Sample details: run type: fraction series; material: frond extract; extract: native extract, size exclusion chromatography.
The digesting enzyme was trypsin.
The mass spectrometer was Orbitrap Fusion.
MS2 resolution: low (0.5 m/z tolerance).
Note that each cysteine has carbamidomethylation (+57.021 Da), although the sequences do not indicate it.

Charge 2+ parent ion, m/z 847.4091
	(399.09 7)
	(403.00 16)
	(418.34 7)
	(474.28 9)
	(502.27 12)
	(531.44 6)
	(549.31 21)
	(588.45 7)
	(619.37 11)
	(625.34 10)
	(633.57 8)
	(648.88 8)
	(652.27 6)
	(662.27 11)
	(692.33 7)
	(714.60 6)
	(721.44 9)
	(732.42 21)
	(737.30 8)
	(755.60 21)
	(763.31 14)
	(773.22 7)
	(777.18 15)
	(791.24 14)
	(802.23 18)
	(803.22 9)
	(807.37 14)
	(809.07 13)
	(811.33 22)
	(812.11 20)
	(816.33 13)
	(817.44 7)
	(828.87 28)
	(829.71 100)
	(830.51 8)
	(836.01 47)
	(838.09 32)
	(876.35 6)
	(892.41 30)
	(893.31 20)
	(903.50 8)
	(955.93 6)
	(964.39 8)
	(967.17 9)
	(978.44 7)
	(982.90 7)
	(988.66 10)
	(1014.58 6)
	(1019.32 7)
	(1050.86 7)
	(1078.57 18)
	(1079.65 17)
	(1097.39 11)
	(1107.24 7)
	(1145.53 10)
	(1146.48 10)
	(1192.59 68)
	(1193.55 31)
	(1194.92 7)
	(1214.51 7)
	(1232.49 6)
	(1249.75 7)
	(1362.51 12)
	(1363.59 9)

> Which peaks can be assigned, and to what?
{"403.00": "b4", "474.28": "a5", "502.27": "b5", "549.31": "y5", "662.27": "y6", "755.60": "y13++", "773.22": "y7-H2O", "791.24": "y7", "802.23": "b7", "803.22": "b7 iso1", "838.09": "p-H2O++", "892.41": "y8", "893.31": "y8 iso1", "903.50": "b8", "1014.58": "b9-H2O", "1078.57": "y9", "1145.53": "b10", "1192.59": "y10", "1193.55": "y10 iso1", "1214.51": "b11-H2O", "1232.49": "b11", "1362.51": "y12", "1363.59": "y12 iso1"}

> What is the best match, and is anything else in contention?
ALM(ox)AVNWTEISDEAK, probability 99%

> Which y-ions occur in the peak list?
y5, y6, y7, y8, y9, y10, y12 and y13.

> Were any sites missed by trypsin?
None present.

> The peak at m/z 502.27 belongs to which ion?
m/z 502.27 = b5; the first 5 residues (ALMAV), charge 1+.

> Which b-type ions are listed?
b4, b5, b7, b8, b10 and b11.